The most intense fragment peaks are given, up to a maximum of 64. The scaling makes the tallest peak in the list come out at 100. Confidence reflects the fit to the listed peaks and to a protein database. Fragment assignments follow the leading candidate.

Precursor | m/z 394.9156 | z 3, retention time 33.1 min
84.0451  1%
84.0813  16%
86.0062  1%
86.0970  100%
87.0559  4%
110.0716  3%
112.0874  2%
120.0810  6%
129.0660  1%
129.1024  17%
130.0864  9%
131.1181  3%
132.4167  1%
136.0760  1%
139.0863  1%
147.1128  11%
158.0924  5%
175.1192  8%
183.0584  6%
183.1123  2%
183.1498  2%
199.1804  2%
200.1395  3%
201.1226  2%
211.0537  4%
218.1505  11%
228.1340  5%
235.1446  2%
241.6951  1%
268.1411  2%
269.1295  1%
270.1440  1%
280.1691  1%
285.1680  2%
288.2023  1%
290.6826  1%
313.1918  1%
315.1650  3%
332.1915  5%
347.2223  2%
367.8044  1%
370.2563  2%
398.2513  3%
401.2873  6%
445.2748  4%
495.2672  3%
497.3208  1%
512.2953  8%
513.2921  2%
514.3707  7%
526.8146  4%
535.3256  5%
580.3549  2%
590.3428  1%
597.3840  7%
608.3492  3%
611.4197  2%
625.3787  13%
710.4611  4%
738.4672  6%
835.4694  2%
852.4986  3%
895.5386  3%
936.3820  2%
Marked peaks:
Q-NH3 immonium 84.05
K-NH3 immonium 84.08
L/I immonium 86.10
N immonium 87.06
R-NH3 immonium 112.09
y1-H2O 129.10
y1-NH3 130.09
y1 147.11
y2-H2O 200.14
y2-NH3 201.12
y2 218.15
int. LN 228.13
int. QR 285.17
b5(2+) 313.19
y3-NH3 315.17
y3 332.19
a3 370.26
b3 398.25
y4 445.27
int. RLNI 497.32
int. QRLN 512.30
y9-NH3(2+) 526.81
y9(2+) 535.33
a5 597.38
b5-NH3 608.35
b5 625.38
b6 738.47
Best hit: IQRLNILNAK, near certain
Modified residues: none
Formula: C52H95N17O14
Monoisotopic mass: 1181.7244 Da
Precursor mass error: +0.4 ppm
Backbone bonds with an ion: 7 of 9
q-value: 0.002
Source protein: Heparin cofactor 2 (Serpind1, Q64268)
Protein positions: 103-112
Order not fixed by the main ion series: Q2-R3, L4-N5

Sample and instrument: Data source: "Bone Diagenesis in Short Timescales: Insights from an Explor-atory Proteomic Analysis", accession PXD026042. Sample organism: Rattus rattus. Sample conditions: material: limb bone; extract: acid-insoluble guanidine hydrochloride extract. Digestion was done with trypsin. What were the spectra measured on? Q Exactive HF.